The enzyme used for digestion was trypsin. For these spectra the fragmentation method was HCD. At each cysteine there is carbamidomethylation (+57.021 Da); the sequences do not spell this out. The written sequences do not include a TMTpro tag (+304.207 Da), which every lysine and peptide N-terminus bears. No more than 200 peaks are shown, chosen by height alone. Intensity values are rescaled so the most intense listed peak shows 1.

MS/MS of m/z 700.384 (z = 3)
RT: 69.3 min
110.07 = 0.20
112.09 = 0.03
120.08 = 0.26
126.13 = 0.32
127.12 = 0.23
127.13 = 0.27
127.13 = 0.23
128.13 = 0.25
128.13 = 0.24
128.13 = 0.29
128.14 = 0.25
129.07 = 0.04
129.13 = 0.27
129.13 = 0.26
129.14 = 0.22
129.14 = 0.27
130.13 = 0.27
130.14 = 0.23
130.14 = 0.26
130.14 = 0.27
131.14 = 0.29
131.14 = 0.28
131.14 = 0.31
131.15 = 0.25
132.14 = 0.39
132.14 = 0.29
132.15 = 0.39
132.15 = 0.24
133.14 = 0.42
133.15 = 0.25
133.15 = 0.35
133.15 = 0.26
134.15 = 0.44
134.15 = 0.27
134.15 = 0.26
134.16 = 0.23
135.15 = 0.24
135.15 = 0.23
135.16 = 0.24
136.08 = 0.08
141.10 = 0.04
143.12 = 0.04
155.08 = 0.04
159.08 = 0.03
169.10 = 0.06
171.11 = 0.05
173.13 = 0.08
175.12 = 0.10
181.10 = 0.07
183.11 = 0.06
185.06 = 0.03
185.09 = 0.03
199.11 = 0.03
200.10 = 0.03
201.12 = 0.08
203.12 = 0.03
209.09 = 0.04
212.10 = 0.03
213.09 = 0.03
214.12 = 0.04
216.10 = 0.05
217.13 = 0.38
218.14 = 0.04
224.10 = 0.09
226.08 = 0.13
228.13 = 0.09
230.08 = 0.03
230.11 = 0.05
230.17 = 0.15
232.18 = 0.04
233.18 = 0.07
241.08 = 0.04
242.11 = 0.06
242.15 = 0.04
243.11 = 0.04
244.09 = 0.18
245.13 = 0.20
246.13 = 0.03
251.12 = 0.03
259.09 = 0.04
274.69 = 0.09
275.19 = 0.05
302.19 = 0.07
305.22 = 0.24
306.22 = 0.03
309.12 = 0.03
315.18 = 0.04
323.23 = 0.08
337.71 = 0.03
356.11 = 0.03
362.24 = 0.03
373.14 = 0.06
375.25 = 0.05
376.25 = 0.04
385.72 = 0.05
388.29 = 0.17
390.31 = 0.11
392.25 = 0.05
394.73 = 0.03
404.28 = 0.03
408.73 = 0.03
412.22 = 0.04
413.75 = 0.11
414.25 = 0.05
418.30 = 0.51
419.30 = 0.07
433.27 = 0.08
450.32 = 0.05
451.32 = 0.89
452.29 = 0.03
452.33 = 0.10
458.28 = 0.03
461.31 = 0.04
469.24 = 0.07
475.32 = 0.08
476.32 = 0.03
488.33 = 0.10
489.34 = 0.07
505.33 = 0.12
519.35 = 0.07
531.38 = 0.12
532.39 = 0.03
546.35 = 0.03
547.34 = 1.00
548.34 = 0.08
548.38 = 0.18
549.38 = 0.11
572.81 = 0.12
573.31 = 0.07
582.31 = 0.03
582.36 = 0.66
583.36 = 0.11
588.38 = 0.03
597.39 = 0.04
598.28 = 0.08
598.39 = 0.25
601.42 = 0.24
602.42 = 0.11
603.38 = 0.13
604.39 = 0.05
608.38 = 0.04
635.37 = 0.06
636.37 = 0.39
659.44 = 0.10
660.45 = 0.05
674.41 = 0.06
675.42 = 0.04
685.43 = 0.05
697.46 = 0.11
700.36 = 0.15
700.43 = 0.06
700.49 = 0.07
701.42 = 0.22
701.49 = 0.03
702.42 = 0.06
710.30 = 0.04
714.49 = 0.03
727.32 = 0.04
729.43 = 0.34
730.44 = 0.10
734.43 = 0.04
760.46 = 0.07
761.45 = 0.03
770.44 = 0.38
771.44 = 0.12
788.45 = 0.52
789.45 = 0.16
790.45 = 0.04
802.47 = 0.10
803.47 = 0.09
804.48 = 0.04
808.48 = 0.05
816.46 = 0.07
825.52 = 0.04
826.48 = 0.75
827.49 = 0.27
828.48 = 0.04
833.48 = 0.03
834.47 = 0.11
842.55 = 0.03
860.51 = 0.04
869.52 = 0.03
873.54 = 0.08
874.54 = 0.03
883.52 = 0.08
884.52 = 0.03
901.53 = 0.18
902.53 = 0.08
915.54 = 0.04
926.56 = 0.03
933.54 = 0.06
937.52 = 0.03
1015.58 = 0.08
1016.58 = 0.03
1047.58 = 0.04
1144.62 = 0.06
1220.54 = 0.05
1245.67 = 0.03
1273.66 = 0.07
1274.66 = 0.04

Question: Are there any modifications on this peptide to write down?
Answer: None to report.

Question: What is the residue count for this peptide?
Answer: A total of 13 residues.

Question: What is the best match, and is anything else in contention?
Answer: IEPGSLNEEPFMK, high, 99%

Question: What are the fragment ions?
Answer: y(1) = 451.32, y(2) = 582.36, y(3) = 729.43, y(4) = 826.48, y(4)^2+ = 413.75, b(1) = 418.30, b(2) = 547.34, b(5) = 788.45, b(6) = 901.53, b(7) = 1015.58, b(8) = 1144.62, b(9) = 1273.66, y(5)-H2O = 937.52, b(5)-H2O = 770.44, b(6)-H2O = 883.52, a(1) = 390.31, a(2) = 519.35, a(5) = 760.46, a(6) = 873.54, a(9) = 1245.67, int PG = 155.08, int SL-CO = 173.13, int SL-H2O = 183.11, int SL = 201.12, int NE-CO = 216.10, int PF-CO = 217.13, int PGS-H2O = 224.10, int NE-H2O = 226.08, int LN = 228.13, int EE-H2O = 241.08, int PGS = 242.11, int NE = 244.09, int PF = 245.13, int EE = 259.09, int NEE = 373.14, int PGSLN = 469.24, int PGSLNE = 598.28, imm F = 120.08, intact tag = 305.22, tag reporter = 126.13, tag reporter = 127.12, tag reporter = 127.13, tag reporter = 127.13, tag reporter = 128.13, tag reporter = 128.13, tag reporter = 128.13, tag reporter = 128.14, tag reporter = 129.13, tag reporter = 129.13, tag reporter = 129.14, tag reporter = 129.14, tag reporter = 130.13, tag reporter = 130.14, tag reporter = 130.14, tag reporter = 130.14, tag reporter = 131.14, tag reporter = 131.14, tag reporter = 131.14, tag reporter = 131.15, tag reporter = 132.14, tag reporter = 132.14, tag reporter = 132.15, tag reporter = 132.15, tag reporter = 133.14, tag reporter = 133.15, tag reporter = 133.15, tag reporter = 133.15, tag reporter = 134.15, tag reporter = 134.15, tag reporter = 134.15, tag reporter = 134.16, tag reporter = 135.15, tag reporter = 135.15, tag reporter = 135.16, int PF-CO 13C = 218.14, int PF 13C = 246.13, intact tag 13C = 306.22, y(4)^2+ 13C = 414.25, b(1) 13C = 419.30, y(1) 13C = 452.33, b(2) 13C = 548.34, y(2) 13C = 583.36, y(3) 13C = 730.44, a(5) 13C = 761.45, b(5)-H2O 13C = 771.44, b(5) 13C = 789.45, b(5) 13C2 = 790.45, y(4) 13C = 827.49, y(4) 13C2 = 828.48, a(6) 13C = 874.54, b(6)-H2O 13C = 884.52, b(6) 13C = 902.53, b(7) 13C = 1016.58

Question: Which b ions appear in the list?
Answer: b1, b2, b5, b6, b7, b8 and b9.

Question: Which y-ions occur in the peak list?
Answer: y1, y2, y3 and y4.

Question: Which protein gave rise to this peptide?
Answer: Ribosomal protein S6 kinase delta-1 (RPS6KC1, Q96S38), residues 524 to 536.

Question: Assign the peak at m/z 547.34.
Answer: The peak at m/z 547.34 is b(2): the first 2 residues (IE), charge 1+.